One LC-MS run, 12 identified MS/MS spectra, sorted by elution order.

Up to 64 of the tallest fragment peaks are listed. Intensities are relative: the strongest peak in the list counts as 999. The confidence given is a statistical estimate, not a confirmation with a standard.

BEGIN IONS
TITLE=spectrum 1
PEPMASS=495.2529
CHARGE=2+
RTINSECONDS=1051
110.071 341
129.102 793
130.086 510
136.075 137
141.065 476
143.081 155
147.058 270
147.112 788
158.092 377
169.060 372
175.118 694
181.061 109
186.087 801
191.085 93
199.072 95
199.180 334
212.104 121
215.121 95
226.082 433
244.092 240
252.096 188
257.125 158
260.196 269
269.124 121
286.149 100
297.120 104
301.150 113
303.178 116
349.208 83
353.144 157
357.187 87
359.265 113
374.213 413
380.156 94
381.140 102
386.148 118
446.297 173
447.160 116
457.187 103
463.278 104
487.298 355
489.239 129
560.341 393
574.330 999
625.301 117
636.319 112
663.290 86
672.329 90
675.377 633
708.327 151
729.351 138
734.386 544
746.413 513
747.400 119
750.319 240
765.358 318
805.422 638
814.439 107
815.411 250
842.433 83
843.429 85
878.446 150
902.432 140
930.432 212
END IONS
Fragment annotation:
175.118: y1+
303.178: y2+
374.213: y3+
487.298: y4+
574.330: y5+
675.377: y6+
746.413: y7+
244.092: b2+
158.092: y1-NH3+
286.149: y2-NH3+
357.187: y3-NH3+
843.429: y8-NH3+
226.082: b2-H2O+
297.120: b3-H2O+
Matches:
1. ENATSLAQR	0.99
Modifications: none
Chemical formula: C39H68N14O16
Matched intensity: 31%
Cleavages seen: 7 of 8

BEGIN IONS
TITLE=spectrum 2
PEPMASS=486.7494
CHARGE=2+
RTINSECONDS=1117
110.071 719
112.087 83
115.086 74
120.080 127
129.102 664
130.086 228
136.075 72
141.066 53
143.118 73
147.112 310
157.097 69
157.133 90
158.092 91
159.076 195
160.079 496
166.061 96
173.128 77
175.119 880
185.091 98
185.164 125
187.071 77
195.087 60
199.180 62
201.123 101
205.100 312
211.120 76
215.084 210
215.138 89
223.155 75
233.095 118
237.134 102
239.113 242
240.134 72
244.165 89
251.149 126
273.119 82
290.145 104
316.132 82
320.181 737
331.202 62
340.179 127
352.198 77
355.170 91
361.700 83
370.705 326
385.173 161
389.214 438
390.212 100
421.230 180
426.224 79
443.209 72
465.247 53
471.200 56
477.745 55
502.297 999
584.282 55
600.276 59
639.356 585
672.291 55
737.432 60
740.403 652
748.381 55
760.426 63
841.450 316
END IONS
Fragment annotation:
175.119: y1+
290.145: y2+
389.214: y3+
502.297: y4+
639.356: y5+
320.181: y5++
740.403: y6+
370.705: y6++
841.450: y7+
421.230: y7++
233.095: b2+
471.200: b4+
584.282: b5+
158.092: y1-NH3+
273.119: y2-NH3+
361.700: y6-H2O++
215.084: b2-H2O+
316.132: b3-H2O+
205.100: a2+
443.209: a4+
477.745: prec-H2O++
211.120: int. TH-CO
223.155: int. HL-CO
239.113: int. TH
251.149: int. HL
352.198: int. THL
465.247: int. HLVD
110.071: immonium H
112.087: immonium R-NH3
Matches:
1. MTTHLVDR	0.99
Modifications: none
Chemical formula: C40H69N13O13S
Matched intensity: 64%
Cleavages seen: 7 of 7

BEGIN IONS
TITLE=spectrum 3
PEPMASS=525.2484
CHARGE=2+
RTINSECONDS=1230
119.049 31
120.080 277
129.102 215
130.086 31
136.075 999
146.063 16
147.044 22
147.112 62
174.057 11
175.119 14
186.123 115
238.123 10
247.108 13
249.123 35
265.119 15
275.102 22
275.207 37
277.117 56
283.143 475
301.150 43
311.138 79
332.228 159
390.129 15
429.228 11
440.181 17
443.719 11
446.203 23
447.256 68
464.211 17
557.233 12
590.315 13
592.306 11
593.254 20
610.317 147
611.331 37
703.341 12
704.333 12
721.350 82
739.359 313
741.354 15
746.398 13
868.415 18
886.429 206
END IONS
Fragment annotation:
147.112: y1+
275.207: y2+
332.228: y3+
447.256: y4+
610.317: y5+
739.359: y6+
886.429: y7+
443.719: y7++
311.138: b2+
440.181: b3+
129.102: y1-H2O+
130.086: y1-NH3+
592.306: y5-H2O+
721.350: y6-H2O+
868.415: y7-H2O+
283.143: a2+
186.123: int. GK
249.123: int. FE-CO
277.117: int. FE
301.150: int. DGK
464.211: int. YDGK
120.080: immonium F
136.075: immonium Y
Matches:
1. YFEYDGKK	0.99
Modifications: none
Chemical formula: C50H68N10O15
Matched intensity: 91%
Cleavages seen: 7 of 7

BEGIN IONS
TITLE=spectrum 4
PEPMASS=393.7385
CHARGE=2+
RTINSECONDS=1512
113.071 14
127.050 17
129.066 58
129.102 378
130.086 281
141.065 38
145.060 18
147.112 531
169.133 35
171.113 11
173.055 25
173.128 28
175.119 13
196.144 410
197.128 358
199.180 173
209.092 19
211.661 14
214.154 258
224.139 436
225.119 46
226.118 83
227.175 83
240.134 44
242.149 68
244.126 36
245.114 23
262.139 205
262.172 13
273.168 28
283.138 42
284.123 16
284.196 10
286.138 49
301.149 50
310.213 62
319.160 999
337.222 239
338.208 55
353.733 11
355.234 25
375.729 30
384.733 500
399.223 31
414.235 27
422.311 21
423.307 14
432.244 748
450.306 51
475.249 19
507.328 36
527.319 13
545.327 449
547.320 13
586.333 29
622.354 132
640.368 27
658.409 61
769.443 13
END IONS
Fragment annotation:
147.112: y1+
262.139: y2+
319.160: y3+
432.244: y4+
545.327: y5+
273.168: y5++
658.409: y6+
242.149: b2+
355.234: b3+
640.368: b6+
129.102: y1-H2O+
130.086: y1-NH3+
244.126: y2-H2O+
245.114: y2-NH3+
301.149: y3-H2O+
414.235: y4-H2O+
527.319: y5-H2O+
224.139: b2-H2O+
337.222: b3-H2O+
338.208: b3-NH3+
450.306: b4-H2O+
507.328: b5-H2O+
622.354: b6-H2O+
214.154: a2+
384.733: prec-H2O++
145.060: int. GD-CO
171.113: int. IG
173.055: int. GD
199.180: int. LI-CO
227.175: int. LI
284.196: int. IIG
286.138: int. IGD
399.223: int. IIGD
Matches:
1. QLIIGDK	0.99
Modifications: none
Chemical formula: C35H63N9O11
Matched intensity: 81%
Cleavages seen: 6 of 6

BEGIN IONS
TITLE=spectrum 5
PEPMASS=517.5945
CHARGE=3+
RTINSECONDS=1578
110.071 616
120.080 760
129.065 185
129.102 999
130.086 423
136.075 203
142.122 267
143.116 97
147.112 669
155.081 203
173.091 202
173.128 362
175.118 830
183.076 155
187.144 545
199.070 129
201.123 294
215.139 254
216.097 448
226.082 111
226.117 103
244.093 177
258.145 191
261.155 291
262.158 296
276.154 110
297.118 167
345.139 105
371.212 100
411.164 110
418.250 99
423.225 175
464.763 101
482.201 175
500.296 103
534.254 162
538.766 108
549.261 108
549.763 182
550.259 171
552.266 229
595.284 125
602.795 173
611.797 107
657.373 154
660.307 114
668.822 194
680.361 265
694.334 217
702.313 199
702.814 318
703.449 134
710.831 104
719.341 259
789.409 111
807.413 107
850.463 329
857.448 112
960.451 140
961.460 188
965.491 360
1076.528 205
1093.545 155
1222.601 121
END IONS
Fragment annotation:
147.112: y1+
276.154: y2+
423.225: y3+
552.266: y4+
680.361: y5+
850.463: y7+
965.491: y8+
1093.545: y9+
1222.601: y10+
611.797: y10++
668.822: y11++
719.341: y12++
215.139: b2+
129.102: y1-H2O+
130.086: y1-NH3+
258.145: y2-H2O+
534.254: y4-H2O+
1076.528: y9-NH3+
538.766: y9-NH3++
602.795: y10-H2O++
660.307: y11-NH3++
710.831: y12-NH3++
187.144: a2+
216.097: int. TN
226.082: int. NE-H2O
244.093: int. NE
345.139: int. TNE
120.080: immonium F
Matches:
1. ITNEQDGIKEFEK	0.99
Modifications: none
Chemical formula: C67H107N17O25
Matched intensity: 52%
Cleavages seen: 11 of 12

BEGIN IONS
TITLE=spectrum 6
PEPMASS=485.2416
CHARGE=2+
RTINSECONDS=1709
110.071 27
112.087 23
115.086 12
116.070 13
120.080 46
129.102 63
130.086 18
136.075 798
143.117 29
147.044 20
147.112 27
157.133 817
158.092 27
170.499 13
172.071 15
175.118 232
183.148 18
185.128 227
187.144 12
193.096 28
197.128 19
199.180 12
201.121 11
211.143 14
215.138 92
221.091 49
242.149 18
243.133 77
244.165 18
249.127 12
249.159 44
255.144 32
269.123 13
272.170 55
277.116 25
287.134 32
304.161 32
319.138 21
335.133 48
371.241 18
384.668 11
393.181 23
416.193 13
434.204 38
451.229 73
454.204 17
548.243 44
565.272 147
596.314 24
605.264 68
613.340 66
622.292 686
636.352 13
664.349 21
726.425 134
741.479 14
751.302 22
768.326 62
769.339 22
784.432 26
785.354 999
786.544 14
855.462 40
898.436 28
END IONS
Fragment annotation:
175.118: y1+
304.161: y2+
451.229: y3+
565.272: y4+
622.292: y5+
785.354: y6+
393.181: y6++
898.436: y7+
185.128: b2+
158.092: y1-NH3+
287.134: y2-NH3+
434.204: y3-NH3+
548.243: y4-NH3+
605.264: y5-NH3+
768.326: y6-NH3+
384.668: y6-NH3++
157.133: a2+
172.071: int. GN
193.096: int. YG-CO
221.091: int. YG
277.116: int. FE
319.138: int. GNF
335.133: int. YGN
112.087: immonium R-NH3
120.080: immonium F
136.075: immonium Y
Matches:
1. ALYGNFER	0.99
Modifications: none
Chemical formula: C44H64N12O13
Matched intensity: 81%
Cleavages seen: 7 of 7

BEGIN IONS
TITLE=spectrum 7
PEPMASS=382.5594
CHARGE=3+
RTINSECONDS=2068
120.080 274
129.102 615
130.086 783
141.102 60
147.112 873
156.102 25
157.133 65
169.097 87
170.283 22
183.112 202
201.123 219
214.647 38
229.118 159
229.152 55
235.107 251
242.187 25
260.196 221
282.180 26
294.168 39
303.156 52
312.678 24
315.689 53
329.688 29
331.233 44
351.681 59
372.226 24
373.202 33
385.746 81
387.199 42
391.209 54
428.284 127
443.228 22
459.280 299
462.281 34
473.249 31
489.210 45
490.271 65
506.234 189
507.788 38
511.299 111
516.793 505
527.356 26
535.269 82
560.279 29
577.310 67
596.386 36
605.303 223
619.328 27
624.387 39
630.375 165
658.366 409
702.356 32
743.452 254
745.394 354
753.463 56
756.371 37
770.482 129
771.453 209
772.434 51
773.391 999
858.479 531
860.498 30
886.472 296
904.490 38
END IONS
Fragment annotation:
147.112: y1+
260.196: y2+
331.233: y3+
428.284: y4+
214.647: y4++
527.356: y5+
770.482: y7+
385.746: y7++
459.280: y8++
516.793: y9++
229.118: b2+
886.472: b8+
129.102: y1-H2O+
130.086: y1-NH3+
242.187: y2-H2O+
753.463: y7-NH3+
507.788: y9-H2O++
201.123: a2+
858.479: a8+
141.102: int. PA-CO
169.097: int. PA
235.107: int. FS
282.180: int. PAI
391.209: int. FSR
506.234: int. DFSR
120.080: immonium F
Matches:
1. LDFSRVPAIK	0.99
Modifications: none
Chemical formula: C53H88N14O14
Matched intensity: 59%
Cleavages seen: 8 of 9

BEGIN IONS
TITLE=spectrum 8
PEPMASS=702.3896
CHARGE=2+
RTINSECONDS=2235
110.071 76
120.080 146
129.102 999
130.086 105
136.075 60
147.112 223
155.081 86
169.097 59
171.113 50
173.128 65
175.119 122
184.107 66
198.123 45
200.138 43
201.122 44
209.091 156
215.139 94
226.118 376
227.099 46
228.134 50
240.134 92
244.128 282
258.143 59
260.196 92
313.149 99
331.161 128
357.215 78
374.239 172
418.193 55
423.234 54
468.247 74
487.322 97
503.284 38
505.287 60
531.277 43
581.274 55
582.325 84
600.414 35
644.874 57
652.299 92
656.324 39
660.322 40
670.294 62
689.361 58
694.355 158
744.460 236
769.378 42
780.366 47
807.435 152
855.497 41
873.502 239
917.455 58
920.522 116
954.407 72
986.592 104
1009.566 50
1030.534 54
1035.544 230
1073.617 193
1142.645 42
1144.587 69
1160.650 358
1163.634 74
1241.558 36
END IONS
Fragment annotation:
147.112: y1+
260.196: y2+
374.239: y3+
487.322: y4+
744.460: y7+
873.502: y8+
986.592: y9+
1073.617: y10+
1160.650: y11+
644.874: y12++
244.128: b2+
331.161: b3+
418.193: b4+
531.277: b5+
660.322: b6+
917.455: b9+
1030.534: b10+
1144.587: b11+
129.102: y1-H2O+
130.086: y1-NH3+
357.215: y3-NH3+
855.497: y8-H2O+
1142.645: y11-H2O+
226.118: b2-H2O+
227.099: b2-NH3+
313.149: b3-H2O+
503.284: a5+
173.128: int. SL-CO
200.138: int. LN-CO
201.122: int. SL
228.134: int. LN
240.134: int. GSL-H2O
258.143: int. GSL
Matches:
1. DKSSLEGSLLNIK	0.99
Modifications: none
Chemical formula: C60H106N16O22
Matched intensity: 65%
Cleavages seen: 10 of 12

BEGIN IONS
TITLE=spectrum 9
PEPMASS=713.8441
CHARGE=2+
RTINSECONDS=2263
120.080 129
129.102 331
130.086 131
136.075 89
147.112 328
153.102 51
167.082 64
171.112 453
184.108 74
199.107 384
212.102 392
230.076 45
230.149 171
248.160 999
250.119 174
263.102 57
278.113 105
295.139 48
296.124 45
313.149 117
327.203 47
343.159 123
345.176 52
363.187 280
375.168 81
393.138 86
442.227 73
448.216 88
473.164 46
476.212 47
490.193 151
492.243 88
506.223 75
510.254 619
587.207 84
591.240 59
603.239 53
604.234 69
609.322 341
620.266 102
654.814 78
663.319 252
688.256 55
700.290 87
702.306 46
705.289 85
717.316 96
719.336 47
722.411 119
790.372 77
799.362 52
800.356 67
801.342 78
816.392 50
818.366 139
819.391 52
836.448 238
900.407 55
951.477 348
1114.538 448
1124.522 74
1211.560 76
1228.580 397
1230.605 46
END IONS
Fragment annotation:
147.112: y1+
248.160: y2+
363.187: y3+
510.254: y4+
609.322: y5+
722.411: y6+
836.448: y7+
951.477: y8+
1114.538: y9+
1228.580: y10+
663.319: y11++
199.107: b2+
313.149: b3+
476.212: b4+
591.240: b5+
818.366: b7+
129.102: y1-H2O+
130.086: y1-NH3+
230.149: y2-H2O+
345.176: y3-H2O+
492.243: y4-H2O+
1211.560: y10-NH3+
295.139: b3-H2O+
296.124: b3-NH3+
688.256: b6-NH3+
800.356: b7-H2O+
801.342: b7-NH3+
900.407: b8-NH3+
171.112: a2+
448.216: a4+
790.372: a7+
184.108: int. PN-CO
212.102: int. PN
230.076: int. DN
250.119: int. NY-CO
263.102: int. FD
278.113: int. NY
327.203: int. NLV
343.159: int. DNL
375.168: int. PNY
393.138: int. NYD
442.227: int. DNLV
490.193: int. PNYD
506.223: int. YDNL
604.234: int. PNYDN
717.316: int. PNYDNL
120.080: immonium F
136.075: immonium Y
Matches:
1. TPNYDNLVFDTK	0.99
Modifications: none
Chemical formula: C64H95N15O22
Matched intensity: 90%
Cleavages seen: 11 of 11

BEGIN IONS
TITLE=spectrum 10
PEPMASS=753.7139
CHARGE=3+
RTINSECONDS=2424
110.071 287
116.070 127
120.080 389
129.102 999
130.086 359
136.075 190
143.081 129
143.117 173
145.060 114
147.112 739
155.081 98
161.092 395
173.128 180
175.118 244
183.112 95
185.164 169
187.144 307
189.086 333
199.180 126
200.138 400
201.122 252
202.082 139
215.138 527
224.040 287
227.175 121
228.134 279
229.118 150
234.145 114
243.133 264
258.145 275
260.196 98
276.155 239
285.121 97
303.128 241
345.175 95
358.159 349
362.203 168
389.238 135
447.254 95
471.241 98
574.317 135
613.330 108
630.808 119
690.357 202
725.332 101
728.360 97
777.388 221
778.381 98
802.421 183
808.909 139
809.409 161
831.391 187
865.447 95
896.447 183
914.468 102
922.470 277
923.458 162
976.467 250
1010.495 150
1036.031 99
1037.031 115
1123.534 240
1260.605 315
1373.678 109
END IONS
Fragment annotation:
147.112: y1+
276.155: y2+
389.238: y3+
574.317: y5+
802.421: y7+
976.467: y8+
1123.534: y9+
1260.605: y10+
630.808: y10++
1373.678: y11+
808.909: y13++
865.447: y14++
922.470: y15++
1036.031: y17++
189.086: b2+
303.128: b3+
129.102: y1-H2O+
130.086: y1-NH3+
258.145: y2-H2O+
285.121: b3-H2O+
161.092: a2+
110.071: immonium H
120.080: immonium F
809.409: y13++ iso1
Matches:
1. TSNLNIDKIHFC[+71.0371]DIANIEK	0.90

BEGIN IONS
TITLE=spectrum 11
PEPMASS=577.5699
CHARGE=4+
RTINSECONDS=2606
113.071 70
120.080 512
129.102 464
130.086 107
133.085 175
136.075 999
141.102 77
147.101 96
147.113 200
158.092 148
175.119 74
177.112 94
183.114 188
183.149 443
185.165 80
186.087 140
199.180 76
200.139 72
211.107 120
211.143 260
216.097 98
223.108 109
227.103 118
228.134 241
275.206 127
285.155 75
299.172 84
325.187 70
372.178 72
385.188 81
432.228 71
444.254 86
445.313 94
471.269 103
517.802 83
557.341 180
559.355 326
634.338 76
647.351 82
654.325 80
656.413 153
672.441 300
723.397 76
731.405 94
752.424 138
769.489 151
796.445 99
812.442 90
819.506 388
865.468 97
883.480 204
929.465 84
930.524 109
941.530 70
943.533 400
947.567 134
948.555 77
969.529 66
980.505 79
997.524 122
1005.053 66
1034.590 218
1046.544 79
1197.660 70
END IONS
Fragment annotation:
147.113: y1+
275.206: y2+
445.313: y4+
559.355: y5+
672.441: y6+
819.506: y7+
947.567: y8+
1034.590: y9+
517.802: y9++
1197.660: y10+
969.529: y17++
1005.053: y18++
228.134: b2+
299.172: b3+
129.102: y1-H2O+
130.086: y1-NH3+
634.338: y11-NH3++
211.107: b2-NH3+
200.139: a2+
158.092: int. NA-CO
183.149: int. PL-CO
186.087: int. NA
211.143: int. PL
216.097: int. SQ
285.155: int. ING
120.080: immonium F
136.075: immonium Y
Matches:
1. INAAVRPLGMSYSQFINGLKK	0.99
Modifications: none
Chemical formula: C104H171N29O28S
Matched intensity: 59%
Cleavages seen: 12 of 20

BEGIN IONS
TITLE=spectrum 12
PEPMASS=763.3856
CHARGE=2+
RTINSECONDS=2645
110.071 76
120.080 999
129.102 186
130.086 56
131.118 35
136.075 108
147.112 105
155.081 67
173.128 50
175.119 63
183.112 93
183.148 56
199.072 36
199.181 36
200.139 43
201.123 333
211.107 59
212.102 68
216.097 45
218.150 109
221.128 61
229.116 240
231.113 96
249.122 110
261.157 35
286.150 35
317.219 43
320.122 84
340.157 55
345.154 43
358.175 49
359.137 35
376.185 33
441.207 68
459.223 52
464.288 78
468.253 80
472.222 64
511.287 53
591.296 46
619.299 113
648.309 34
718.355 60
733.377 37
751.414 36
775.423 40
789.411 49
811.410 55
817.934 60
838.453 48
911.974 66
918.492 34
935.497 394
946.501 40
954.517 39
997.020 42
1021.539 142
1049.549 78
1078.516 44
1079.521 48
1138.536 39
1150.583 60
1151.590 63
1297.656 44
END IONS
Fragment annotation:
147.112: y1+
218.150: y2+
317.219: y3+
464.288: y4+
751.414: y6+
838.453: y7+
935.497: y8+
468.253: y8++
1049.549: y9+
1150.583: y10+
1297.656: y11+
229.116: b2+
376.185: b3+
129.102: y1-H2O+
130.086: y1-NH3+
200.139: y2-H2O+
211.107: b2-H2O+
358.175: b3-H2O+
459.223: b4-H2O+
201.123: a2+
212.102: int. NP
216.097: int. TN
221.128: int. FT-CO
231.113: int. FT-H2O
249.122: int. FT
261.157: int. LF
359.137: int. PSC[+71.0371]
472.222: int. PSC[+71.0371]L
718.355: int. PSC[+71.0371]LFV
120.080: immonium F
1151.590: y10+ iso1
Matches:
1. EVFTNPSC[+71.0371]LFVAK	0.90

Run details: The digestion used trypsin. Instrument used: Orbitrap Exploris 480. Fragmentation used: HCD.